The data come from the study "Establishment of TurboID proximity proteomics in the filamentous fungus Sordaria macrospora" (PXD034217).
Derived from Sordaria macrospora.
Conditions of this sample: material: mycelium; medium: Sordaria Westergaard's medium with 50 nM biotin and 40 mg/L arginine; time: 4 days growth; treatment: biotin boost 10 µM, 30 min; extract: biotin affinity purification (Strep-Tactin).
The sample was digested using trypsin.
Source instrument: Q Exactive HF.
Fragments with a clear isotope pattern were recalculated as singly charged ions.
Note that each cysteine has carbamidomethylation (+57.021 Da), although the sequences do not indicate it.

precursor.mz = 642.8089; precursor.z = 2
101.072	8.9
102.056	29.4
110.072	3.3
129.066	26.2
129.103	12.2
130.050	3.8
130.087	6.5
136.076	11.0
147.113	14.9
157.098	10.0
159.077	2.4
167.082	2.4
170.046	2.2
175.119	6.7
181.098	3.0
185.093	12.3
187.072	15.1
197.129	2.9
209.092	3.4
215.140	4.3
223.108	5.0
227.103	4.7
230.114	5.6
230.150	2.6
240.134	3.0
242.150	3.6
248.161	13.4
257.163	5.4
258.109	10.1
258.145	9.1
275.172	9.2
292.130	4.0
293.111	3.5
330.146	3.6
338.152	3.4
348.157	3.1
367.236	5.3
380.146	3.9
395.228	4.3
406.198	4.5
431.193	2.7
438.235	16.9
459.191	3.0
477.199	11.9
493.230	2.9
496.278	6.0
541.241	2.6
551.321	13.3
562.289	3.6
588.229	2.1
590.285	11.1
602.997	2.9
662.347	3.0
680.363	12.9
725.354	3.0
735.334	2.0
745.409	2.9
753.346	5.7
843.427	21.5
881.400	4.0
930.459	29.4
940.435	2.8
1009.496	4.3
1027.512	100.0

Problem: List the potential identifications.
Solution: AGEPSYELYQK, 0.99

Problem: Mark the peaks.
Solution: 101.07 -> a2+, 102.06 -> Imm-E, 129.07 -> b2+, 129.10 -> y1-H2O+, 130.09 -> y1-NH3+, 136.08 -> Imm-Y, 147.11 -> y1+, 157.10 -> int PS-CO, 159.08 -> int GE-CO, 167.08 -> int PS-H2O, 185.09 -> int PS, 187.07 -> int GE, 209.09 -> int EP-H2O, 227.10 -> int EP, 230.11 -> a3+, 257.16 -> y2-H2O+, 258.11 -> b3+, 258.15 -> y2-NH3+, 275.17 -> y2+, 292.13 -> int YQ, 330.15 -> int PSY-H2O, 348.16 -> int PSY, 380.15 -> int SYE, 406.20 -> int YEL, 438.24 -> y3+, 477.20 -> int EPSY, 493.23 -> int SYEL, 551.32 -> y4+, 590.29 -> int PSYEL, 662.35 -> y5-H2O+, 680.36 -> y5+, 753.35 -> int PSYELY, 843.43 -> y6+, 930.46 -> y7+, 1009.50 -> y8-H2O+, 1027.51 -> y8+